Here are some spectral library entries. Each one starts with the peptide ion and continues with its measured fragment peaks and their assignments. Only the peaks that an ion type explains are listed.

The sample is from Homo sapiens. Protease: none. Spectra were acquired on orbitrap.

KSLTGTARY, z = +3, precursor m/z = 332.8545
74.061, 54 imm(T)
84.081, 100 imm(K-NH3)
86.097, 33 imm(L/I)
136.076, 21 imm(Y)
216.135, 4 b2
329.219, 5 b3
338.183, 8 y2
386.216, 5 internal-GTAR
409.220, 31 y3
412.258, 5 b4-H2O
510.268, 8 y4
549.279, 26 y5-H2O
567.291, 10 y5
650.326, 32 y6-H2O
996.545, 9 prec
Reliability: 99%

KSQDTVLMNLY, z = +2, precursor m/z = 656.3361
101.071, 6 imm(Q)
104.054, 59 imm(M)
136.076, 66 imm(Y)
182.082, 70 y1
200.140, 32 internal-NL-CO
228.135, 17 internal-NL
245.131, 6 internal-LM
246.091, 26 internal-MN
295.167, 26 y2
359.175, 20 internal-LMN
392.188, 4 y3-NH3
459.218, 10 b4
560.266, 8 b5
641.328, 11 b6-H2O
642.320, 4 b6-NH3
659.339, 52 b6
754.407, 11 b7-H2O
772.421, 100 b7
885.446, 6 b8-H2O
903.461, 48 b8
1000.483, 17 b9-NH3
1017.508, 77 b9
Reliability: 99%

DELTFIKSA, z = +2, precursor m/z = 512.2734
84.045, 8 imm(E-H2O)
84.081, 22 imm(K-NH3)
86.097, 100 imm(L/I)
88.040, 7 a1
102.056, 8 imm(E)
120.081, 21 imm(F)
177.087, 7 y2
187.145, 6 internal-LT-CO
197.130, 6 internal-LT-H2O
215.140, 10 internal-LT
217.083, 49 a2
242.187, 14 internal-IK
245.077, 61 b2
249.124, 17 internal-TF
305.182, 29 y3
344.199, 10 internal-LTF-H2O
362.208, 8 internal-LTF
418.268, 8 y4
565.338, 8 y5
666.381, 11 y6
Reliability: 99%

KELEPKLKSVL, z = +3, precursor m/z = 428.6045
102.056, 30 imm(E)
132.103, 95 y1
215.140, 42 y4-NH3++
240.135, 13 b2-H2O
241.119, 34 b2-NH3
354.205, 24 b3-NH3
446.296, 18 y4
467.335, 14 internal-PKLK
483.247, 36 b4-NH3
500.270, 24 b4
559.381, 26 y5
653.435, 34 internal-PKLKSV
687.471, 20 y6
784.534, 59 y7
1283.792, 100 prec
Reliability: 99%

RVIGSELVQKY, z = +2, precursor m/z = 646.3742
136.076, 17 imm(Y)
182.082, 6 y1
228.135, 7 internal-VQ
239.150, 28 b2-NH3
257.161, 8 b5++
293.150, 5 y2-NH3
310.177, 40 y2
369.260, 4 b3
420.225, 11 y3-H2O
421.209, 14 y3-NH3
438.238, 6 y3
513.318, 2 b5
537.303, 3 y4
614.364, 3 a6
637.371, 3 prec-H2O++
642.358, 48 b6
727.448, 9 a7
738.418, 3 b7-NH3
755.442, 78 b7
826.515, 52 a8
837.491, 3 b8-NH3
854.510, 100 b8
954.573, 32 a9
965.552, 4 b9-NH3
982.570, 95 b9
Reliability: 99%

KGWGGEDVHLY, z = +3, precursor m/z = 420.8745
88.040, 18 imm(D)
102.056, 95 imm(E)
110.072, 99 imm(H)
115.051, 13 internal-GG
136.076, 98 imm(Y)
159.092, 13 imm(W)
182.082, 37 y1
187.072, 16 internal-GE
223.156, 16 internal-HL-CO
237.135, 44 internal-VH
251.150, 42 internal-HL
295.165, 12 y2
301.132, 12 internal-GWG
350.220, 21 internal-VHL
352.162, 100 internal-DVH
358.153, 14 internal-GWGG
372.205, 15 b3
429.226, 59 b4
432.225, 52 y3
465.246, 32 internal-DVHL
486.247, 98 b5
531.295, 21 y4
615.289, 20 b6
646.322, 44 y5
757.355, 15 y6-H2O
1260.602, 71 prec
Reliability: 99%